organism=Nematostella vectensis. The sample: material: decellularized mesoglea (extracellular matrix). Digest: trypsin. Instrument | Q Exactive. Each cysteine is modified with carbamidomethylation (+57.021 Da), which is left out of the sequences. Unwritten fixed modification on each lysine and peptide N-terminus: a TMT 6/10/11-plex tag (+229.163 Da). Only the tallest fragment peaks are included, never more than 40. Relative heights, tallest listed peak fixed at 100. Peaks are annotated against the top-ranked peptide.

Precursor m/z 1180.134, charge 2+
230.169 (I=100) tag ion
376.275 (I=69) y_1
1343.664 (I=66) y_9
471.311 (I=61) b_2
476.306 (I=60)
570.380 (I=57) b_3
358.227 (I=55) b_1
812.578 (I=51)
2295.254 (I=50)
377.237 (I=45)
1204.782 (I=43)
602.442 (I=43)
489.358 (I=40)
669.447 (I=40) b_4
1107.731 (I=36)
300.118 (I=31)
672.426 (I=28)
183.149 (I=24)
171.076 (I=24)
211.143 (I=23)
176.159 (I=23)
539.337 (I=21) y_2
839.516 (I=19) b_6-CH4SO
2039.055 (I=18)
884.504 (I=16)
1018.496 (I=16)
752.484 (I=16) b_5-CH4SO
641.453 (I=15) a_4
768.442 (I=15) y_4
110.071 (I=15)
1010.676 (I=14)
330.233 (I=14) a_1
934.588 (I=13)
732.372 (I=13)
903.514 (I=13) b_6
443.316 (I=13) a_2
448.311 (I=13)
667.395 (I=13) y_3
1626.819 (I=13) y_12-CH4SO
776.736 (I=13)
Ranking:
1. QIVVM[+15.9949]SLPGEEYTQYK [almost certain]
PTMs: oxidation on M5
Backbone bonds with an ion: 10 of 15
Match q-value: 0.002
Organism: Nematostella vectensis
Neutral mass: 2358.253 Da